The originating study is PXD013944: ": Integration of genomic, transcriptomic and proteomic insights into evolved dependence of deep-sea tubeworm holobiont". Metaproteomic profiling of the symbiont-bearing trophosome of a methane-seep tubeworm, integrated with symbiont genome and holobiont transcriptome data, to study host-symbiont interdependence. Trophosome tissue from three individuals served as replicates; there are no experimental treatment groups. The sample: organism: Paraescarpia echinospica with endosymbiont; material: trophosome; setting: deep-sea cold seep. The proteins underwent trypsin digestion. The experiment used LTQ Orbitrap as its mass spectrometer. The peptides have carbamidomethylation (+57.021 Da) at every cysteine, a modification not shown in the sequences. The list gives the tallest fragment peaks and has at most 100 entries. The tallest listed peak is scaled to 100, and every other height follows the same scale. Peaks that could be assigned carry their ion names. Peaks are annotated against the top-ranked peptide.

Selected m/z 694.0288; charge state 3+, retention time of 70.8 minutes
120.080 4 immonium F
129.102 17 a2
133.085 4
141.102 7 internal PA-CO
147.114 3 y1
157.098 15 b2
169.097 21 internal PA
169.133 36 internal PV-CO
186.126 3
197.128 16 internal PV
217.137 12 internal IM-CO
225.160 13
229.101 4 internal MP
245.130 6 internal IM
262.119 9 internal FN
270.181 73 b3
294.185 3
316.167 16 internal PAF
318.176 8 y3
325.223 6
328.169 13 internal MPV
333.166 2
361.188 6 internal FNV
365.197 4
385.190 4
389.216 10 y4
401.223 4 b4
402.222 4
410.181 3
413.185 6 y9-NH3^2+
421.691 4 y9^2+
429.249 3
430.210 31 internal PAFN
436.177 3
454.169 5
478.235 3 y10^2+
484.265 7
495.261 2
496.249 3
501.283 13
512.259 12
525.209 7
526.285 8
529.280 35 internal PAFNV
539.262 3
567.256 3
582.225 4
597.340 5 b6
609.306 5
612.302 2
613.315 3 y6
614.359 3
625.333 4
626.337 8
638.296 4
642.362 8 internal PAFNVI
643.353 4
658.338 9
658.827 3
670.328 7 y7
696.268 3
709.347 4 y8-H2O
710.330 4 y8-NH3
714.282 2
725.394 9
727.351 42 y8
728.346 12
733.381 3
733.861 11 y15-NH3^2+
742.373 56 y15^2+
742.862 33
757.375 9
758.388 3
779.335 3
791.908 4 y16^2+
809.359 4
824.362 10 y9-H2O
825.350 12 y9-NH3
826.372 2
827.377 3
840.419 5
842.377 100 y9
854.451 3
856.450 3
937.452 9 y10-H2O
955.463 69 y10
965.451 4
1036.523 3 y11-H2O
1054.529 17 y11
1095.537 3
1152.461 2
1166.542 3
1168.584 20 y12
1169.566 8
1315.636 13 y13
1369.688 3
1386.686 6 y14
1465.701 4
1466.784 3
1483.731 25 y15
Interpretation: GVIMPVPAFNVIN(deam)GGSHAGNK - very strong
Mods: deamidation on N13 | Theoretical neutral mass: 2079.0571 Da | Precursor error: +3.6 ppm | Share of listed intensity explained: 73% | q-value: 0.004 | Observed mass: 2079.065 Da